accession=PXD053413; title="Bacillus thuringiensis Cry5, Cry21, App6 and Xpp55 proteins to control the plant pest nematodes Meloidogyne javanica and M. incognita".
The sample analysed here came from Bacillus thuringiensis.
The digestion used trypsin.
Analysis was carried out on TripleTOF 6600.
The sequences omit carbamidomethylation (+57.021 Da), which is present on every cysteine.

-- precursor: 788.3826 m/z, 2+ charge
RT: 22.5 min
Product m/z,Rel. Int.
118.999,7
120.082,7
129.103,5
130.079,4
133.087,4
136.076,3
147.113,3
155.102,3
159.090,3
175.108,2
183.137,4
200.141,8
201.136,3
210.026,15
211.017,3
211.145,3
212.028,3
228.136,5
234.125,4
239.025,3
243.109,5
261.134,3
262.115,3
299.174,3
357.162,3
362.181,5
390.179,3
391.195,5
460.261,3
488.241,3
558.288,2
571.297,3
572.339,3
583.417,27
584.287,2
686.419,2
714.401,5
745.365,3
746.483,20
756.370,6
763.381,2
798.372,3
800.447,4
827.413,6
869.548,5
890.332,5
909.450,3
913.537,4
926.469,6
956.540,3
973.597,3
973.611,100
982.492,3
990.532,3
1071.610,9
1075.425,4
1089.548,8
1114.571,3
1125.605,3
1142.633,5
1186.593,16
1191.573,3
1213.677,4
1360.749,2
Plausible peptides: {"GANFPYVAANFYNK": "99%"}
Modified residues: none
Error: -0.7 ppm
Explained intensity: 19%
Bonds covered: 8 of 13
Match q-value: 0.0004
Precursor neutral mass: 1574.751 Da
Order not fixed by the main ion series: G1-N3, A9-N10, F11-N13
What each peak is:
- 147.113: y1
- 571.297: y4
- 756.370: y6
- 827.413: y7
- 926.469: y8
- 1089.548: y9
- 1186.593: y10
- 243.109: b3
- 390.179: b4
- 129.103: y1-H2O
- 909.450: y8-NH3
- 362.181: a4
- 120.082: imm(F)
- 136.076: imm(Y)